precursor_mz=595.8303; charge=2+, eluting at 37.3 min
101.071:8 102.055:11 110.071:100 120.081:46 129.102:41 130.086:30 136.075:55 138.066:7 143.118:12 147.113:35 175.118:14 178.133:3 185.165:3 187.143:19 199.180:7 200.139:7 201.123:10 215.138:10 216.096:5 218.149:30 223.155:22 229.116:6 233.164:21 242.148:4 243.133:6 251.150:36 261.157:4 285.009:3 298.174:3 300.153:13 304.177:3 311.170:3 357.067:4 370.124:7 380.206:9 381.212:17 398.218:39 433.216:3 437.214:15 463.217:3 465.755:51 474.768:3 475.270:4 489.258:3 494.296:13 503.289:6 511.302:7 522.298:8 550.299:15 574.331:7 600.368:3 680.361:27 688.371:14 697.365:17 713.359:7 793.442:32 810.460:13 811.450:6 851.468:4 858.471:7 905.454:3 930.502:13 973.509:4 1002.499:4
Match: FLHLADIYAK (confidence 0.99)
Modifications: none; Elemental formula: C58H87N13O14; Monoisotopic mass: 1189.6495 Da; Intensity explained: 75%; Backbone bonds with an ion: 8 of 9; Neutral mass: 1189.646 Da
Peaks accounted for:
110.07 → H immonium
136.08 → Y immonium
465.76 → y8^2
120.08 → F immonium
129.10 → y1-H2O
398.22 → b3
251.15 → int. LH
147.11 → y1
793.44 → y7
218.15 → y2
130.09 → y1-NH3
680.36 → y6
223.16 → int. LH-CO
233.16 → a2
697.37 → b6
381.21 → y3
437.21 → int. HLAD
300.15 → int. LAD
930.50 → y8
494.30 → y4
201.12 → y2-NH3
380.21 → b3-H2O
522.30 → y9^2
200.14 → y2-H2O
511.30 → b4
229.12 → int. DI
973.51 → b8
261.16 → b2
463.22 → int. ADIY

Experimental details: Biological source: Homo sapiens. Conditions of this sample: run type: fraction series; strain: HCCLM3; material: cells; health: hepatocellular carcinoma; method: Q Exactive, data-dependent LC-MS/MS. Spectra were acquired by HCD fragmentation.